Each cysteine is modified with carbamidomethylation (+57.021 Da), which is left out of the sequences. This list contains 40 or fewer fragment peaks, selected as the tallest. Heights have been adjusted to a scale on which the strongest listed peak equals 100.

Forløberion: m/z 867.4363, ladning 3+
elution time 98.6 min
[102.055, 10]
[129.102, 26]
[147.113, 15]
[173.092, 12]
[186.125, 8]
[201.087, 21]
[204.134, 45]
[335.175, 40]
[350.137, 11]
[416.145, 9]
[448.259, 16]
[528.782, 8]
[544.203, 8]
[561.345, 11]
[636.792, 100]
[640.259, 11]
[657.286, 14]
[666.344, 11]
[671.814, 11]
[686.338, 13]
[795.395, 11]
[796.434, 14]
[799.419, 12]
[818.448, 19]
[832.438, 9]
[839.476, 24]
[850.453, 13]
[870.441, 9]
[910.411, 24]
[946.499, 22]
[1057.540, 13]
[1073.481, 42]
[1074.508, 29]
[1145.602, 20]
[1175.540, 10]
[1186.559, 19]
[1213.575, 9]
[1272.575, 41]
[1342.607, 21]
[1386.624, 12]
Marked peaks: 204.13 -> y(2), 335.18 -> y(3), 129.10 -> y(1)-H2O, 946.50 -> y(8), 1342.61 -> b(12), 1145.60 -> y(10), 818.45 -> y(7), 448.26 -> y(4), 147.11 -> y(1), 657.29 -> b(6), 1057.54 -> y(9)-NH3, 671.81 -> b(12)^2, 561.35 -> y(5), 640.26 -> b(6)-NH3, 102.06 -> Imm-E, 1213.58 -> b(11), 416.15 -> b(4), 544.20 -> b(5), 186.13 -> y(2)-H2O, 528.78 -> y(9)-H2O^2
Best match: DGNEQIKPTTEELAQQEQLLMGK [firm]
Mods: none
Theoretical neutral mass: 2599.2799 Da
Bonds covered: 13 of 22
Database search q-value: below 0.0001
Order not fixed by the main ion series: D1-E4, K7-E11, A14-Q15, E17-Q18

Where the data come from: Digested with trypsin. MS/MS fragmentation: HCD.